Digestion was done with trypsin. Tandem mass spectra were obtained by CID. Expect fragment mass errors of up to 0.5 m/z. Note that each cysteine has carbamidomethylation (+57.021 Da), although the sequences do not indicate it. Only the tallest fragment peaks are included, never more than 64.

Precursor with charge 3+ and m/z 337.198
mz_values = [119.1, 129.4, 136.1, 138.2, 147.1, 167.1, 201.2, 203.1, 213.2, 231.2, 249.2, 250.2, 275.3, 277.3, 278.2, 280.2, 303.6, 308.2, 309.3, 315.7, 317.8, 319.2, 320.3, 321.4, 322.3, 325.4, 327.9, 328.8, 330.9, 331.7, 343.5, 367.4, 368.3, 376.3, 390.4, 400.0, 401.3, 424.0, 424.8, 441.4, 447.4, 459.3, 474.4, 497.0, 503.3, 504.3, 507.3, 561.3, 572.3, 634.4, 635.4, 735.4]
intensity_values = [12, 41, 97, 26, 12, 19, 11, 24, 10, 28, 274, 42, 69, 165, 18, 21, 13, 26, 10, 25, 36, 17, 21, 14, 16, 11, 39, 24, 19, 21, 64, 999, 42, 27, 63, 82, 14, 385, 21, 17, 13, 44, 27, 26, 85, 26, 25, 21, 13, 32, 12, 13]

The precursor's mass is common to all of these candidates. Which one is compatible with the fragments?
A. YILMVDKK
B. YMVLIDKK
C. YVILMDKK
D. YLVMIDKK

Answer: D

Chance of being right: 99%
What each peak is: y6²⁺ 367.4, y7²⁺ 424.0, a2 249.2, b2 277.3, Imm-Y 136.1, y4 503.3, y2 275.3, y3 390.4, y5²⁺ 317.8, y5 634.4, b3 376.3, y2²⁺ 138.2, y4 13C 504.3, b4 507.3, b6 735.4, y5 13C 635.4